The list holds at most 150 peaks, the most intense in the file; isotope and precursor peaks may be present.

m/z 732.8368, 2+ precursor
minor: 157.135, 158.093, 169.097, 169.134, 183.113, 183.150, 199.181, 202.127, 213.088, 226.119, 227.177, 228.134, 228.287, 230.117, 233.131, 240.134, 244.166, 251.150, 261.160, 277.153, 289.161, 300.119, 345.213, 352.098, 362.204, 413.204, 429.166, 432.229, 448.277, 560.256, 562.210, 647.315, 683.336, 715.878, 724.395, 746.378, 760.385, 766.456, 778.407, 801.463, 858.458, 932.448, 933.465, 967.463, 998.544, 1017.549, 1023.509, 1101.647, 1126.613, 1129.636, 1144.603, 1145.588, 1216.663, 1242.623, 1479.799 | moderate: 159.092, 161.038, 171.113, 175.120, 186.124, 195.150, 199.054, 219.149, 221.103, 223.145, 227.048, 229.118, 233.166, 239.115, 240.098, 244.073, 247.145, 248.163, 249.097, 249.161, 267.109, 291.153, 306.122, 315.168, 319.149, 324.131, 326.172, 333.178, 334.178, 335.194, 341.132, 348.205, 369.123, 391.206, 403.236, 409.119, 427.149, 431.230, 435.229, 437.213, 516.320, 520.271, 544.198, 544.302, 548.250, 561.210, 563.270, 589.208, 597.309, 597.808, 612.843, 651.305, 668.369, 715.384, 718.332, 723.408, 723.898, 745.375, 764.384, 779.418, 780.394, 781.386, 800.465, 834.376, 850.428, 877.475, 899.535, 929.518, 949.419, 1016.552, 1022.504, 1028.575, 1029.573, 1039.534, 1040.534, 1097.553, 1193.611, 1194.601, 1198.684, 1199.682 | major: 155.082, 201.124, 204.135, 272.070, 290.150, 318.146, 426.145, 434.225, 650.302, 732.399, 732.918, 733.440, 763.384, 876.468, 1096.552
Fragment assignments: 204.135 -> y2; 333.178 -> y3; 434.225 -> y4; 563.270 -> y5; 650.302 -> y6; 763.384 -> y7; 876.468 -> y8; 1039.534 -> y9; 520.271 -> y9²⁺; 1096.552 -> y10; 1193.611 -> y11; 597.309 -> y11²⁺; 272.070 -> b2; 369.123 -> b3; 426.145 -> b4; 589.208 -> b5; 186.124 -> y2-H2O; 315.168 -> y3-H2O; 745.375 -> y7-H2O; 858.458 -> y8-H2O; 1022.504 -> y9-NH3; 352.098 -> b3-NH3; 409.119 -> b4-NH3; 244.073 -> a2; 341.132 -> a3; 561.210 -> a5; 155.082 -> int PG; 183.113 -> int LS-H2O; 199.181 -> int IL-CO; 201.124 -> int LS; 227.177 -> int IL; 249.161 -> int YI-CO; 277.153 -> int YI; 318.146 -> int PGY; 334.178 -> int GYI; 431.230 -> int PGYI; 202.127 -> int LS M+1; 319.149 -> int PGY M+1; 427.149 -> b4 M+1; 432.229 -> int PGYI M+1; 435.229 -> y4 M+1; 562.210 -> a5 M+1; 597.808 -> y11²⁺ M+1; 651.305 -> y6 M+1; 746.378 -> y7-H2O M+1; 764.384 -> y7 M+1; 877.475 -> y8 M+1; 1023.509 -> y9-NH3 M+1; 1040.534 -> y9 M+1; 1097.553 -> y10 M+1
Sequence: C[Carbamidomethyl]Q[Ammonia-loss]PGYILSETEGK
Conf.: good
Modifications: carbamidomethylation on C1 and ammonia loss on Q2; Formula: C63H97N15O23S; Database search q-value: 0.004; Measured neutral mass: 1463.659 Da; Residues the ladder does not order: C1-Q2, G12-K13

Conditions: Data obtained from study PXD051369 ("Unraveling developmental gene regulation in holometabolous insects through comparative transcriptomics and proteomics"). The material is from Bombyx mori. The digest was prepared with trypsin. The instrument in this experiment was Orbitrap Exploris 480; ions were fragmented by HCD.